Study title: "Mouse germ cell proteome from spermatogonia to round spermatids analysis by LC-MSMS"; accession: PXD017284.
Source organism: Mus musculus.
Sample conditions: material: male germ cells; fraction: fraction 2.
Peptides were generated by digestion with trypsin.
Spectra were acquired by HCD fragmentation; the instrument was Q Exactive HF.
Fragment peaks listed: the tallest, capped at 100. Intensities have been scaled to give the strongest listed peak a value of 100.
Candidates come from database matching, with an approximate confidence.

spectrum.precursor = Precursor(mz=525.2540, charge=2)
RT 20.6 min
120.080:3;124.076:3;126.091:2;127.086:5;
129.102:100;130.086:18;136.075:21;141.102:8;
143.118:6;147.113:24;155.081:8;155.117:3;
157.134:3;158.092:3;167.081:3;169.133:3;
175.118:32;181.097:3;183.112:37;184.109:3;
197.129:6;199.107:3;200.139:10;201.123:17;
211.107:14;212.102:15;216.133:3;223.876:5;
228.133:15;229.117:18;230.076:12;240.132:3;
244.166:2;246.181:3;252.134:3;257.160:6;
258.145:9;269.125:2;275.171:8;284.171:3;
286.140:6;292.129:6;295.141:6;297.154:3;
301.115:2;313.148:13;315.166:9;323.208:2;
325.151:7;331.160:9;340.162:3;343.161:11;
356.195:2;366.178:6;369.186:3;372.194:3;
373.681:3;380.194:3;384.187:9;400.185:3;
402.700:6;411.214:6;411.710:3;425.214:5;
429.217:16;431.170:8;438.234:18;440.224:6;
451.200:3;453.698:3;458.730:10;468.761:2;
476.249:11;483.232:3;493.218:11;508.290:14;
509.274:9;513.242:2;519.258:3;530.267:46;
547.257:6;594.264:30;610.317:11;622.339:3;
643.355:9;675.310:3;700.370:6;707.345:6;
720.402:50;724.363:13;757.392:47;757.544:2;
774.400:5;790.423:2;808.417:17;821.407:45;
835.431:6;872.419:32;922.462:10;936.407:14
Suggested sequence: IDGGITGNM[+15.9949]R, confident
Matched intensity: 41%
Cleavages seen: 7 of 9
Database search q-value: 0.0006
Source protein: Chromodomain-helicase-DNA-binding protein 4 (Chd4, Q6PDQ2)
Location: 1089-1098
Organism: Mus musculus
Neutral mass: 1048.493 Da
Order taken from the database: G7-M9
Peaks accounted for: {"158.092": "y1-NH3", "175.118": "y1", "201.123": "a2", "211.107": "b2-H2O", "228.133": "int. GGI", "229.117": "b2", "230.076": "int. DGG", "258.145": "a3", "286.140": "b3", "315.166": "a4", "325.151": "b4-H2O", "343.161": "b4", "373.681": "y7-H2O 2+", "429.217": "y4-CH4SO", "438.234": "b5-H2O", "493.218": "y4", "530.267": "y5-CH4SO", "594.264": "y5", "643.355": "y6-CH4SO", "700.370": "y7-CH4SO", "707.345": "y6", "757.392": "y8-CH4SO", "821.407": "y8", "872.419": "y9-CH4SO", "936.407": "y9"}